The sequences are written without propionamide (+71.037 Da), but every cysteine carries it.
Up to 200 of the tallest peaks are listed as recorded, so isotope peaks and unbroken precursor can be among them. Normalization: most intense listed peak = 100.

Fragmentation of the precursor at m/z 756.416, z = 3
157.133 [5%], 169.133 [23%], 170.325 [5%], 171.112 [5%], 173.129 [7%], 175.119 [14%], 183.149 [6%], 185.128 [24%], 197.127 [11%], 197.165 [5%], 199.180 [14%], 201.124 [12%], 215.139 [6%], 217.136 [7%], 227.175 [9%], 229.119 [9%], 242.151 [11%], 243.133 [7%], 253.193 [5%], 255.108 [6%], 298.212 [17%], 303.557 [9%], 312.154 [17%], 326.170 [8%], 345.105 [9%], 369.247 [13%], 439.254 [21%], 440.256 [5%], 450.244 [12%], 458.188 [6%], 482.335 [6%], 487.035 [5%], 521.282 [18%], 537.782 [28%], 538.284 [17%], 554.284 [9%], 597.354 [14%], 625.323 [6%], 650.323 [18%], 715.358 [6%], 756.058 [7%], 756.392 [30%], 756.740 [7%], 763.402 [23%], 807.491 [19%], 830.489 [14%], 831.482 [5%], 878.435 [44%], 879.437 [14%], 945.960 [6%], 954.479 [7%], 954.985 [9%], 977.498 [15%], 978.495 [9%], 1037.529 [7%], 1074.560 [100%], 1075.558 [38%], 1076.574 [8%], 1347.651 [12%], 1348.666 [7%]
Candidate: LALAIDPLLDSAPVDLEAFQR, 99%
Mods: none
Chemical formula: C103H167N25O32
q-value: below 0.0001
Residues whose order the peaks leave open: L1-A2, P7-L8, D10-A12, F19-Q20
Peak annotations:
157.133: a2
169.133: PV-CO internal
175.119: y1
185.128: b2
197.127: PV internal
199.180: LL-CO internal
201.124: ID-CO internal
215.139: LE-CO internal
227.175: LL internal
229.119: ID internal
243.133: LE internal
298.212: b3
312.154: PVD internal
326.170: IDP internal
369.247: b4
439.254: IDPL internal
440.256: IDPL internal M+1
450.244: y3
482.335: b5
521.282: y4
537.782: y9^2+
538.284: y9^2+ M+1
554.284: PVDLE internal
597.354: b6
650.323: y5
763.402: y6
807.491: b8
878.435: y7
879.437: y7 M+1
977.498: y8
978.495: y8 M+1
1074.560: y9
1075.558: y9 M+1
1347.651: y12

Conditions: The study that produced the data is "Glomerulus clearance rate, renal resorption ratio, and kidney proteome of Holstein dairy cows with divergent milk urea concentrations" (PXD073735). The sample was sourced from Bos taurus. Experimental condition: strain: German Holstein; material: kidney cortex and medulla; medium: total mixed ration, 15% crude protein. Protease for the digest: trypsin. The measurements were made on Q Exactive HF.